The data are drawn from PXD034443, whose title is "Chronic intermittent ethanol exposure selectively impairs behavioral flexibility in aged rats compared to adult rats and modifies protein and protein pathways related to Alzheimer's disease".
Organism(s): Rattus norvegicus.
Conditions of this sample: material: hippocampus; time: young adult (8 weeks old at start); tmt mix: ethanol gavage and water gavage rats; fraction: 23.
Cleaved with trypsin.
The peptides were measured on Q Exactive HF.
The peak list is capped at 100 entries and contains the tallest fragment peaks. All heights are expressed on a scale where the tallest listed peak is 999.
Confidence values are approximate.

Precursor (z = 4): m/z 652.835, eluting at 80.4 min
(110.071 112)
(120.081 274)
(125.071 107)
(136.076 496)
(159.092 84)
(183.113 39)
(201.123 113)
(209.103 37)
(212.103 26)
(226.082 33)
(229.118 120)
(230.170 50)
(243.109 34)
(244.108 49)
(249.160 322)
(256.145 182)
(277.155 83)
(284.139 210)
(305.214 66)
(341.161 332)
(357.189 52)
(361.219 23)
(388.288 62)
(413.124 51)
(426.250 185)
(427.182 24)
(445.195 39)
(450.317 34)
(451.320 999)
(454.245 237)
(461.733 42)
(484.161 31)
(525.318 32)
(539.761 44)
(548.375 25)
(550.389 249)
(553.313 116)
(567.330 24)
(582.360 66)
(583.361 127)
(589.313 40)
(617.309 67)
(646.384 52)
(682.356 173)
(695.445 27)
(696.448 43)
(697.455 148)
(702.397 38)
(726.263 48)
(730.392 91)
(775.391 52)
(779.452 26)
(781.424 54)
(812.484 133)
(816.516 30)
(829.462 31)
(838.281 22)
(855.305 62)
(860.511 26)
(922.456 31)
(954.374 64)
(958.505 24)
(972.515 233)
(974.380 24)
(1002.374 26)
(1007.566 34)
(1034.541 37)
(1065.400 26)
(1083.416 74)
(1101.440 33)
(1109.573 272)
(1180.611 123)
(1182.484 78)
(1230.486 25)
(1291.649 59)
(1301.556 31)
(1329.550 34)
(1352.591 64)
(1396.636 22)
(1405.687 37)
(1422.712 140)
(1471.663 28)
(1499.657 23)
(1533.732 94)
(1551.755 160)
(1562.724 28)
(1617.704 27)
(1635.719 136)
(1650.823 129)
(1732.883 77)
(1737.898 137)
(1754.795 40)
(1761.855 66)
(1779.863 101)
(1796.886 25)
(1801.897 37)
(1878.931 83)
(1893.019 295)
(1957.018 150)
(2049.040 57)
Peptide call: LYPWGIVEVENQAHC(cam)DFVK(tmtpro) - very strong
Formula: C114[13C]7H179N27[15N]2O33S; Intensity explained: 68%; Bonds covered: 15 of 18
Ions assigned:
ion	m/z
H immonium	110.071
F immonium	120.081
Y immonium	136.076
W immonium	159.092
VE-CO internal	201.123
AH internal	209.103
VE internal	229.118
NQ internal	243.109
WG internal	244.108
a2	249.160
PW-CO internal	256.145
b2	277.155
PW internal	284.139
tag ion	305.214
PWG internal	341.161
WGI internal	357.189
HC(cam)D internal	413.124
y1	451.320
PWGI internal	454.245
AHC(cam)D internal	484.161
y2	550.389
PWGIV internal	553.313
a5	589.313
b5	617.309
PWGIVE internal	682.356
y3	697.455
a6	702.397
b6	730.392
y4	812.484
b7	829.462
b8	958.505
y5	972.515
y6	1109.573
y7	1180.611
y8-NH3	1291.649
y9-NH3	1405.687
y9	1422.712
y10-H2O	1533.732
y10	1551.755
y11	1650.823
y12-H2O	1761.855
y12	1779.863
y13	1878.931
y15	2049.040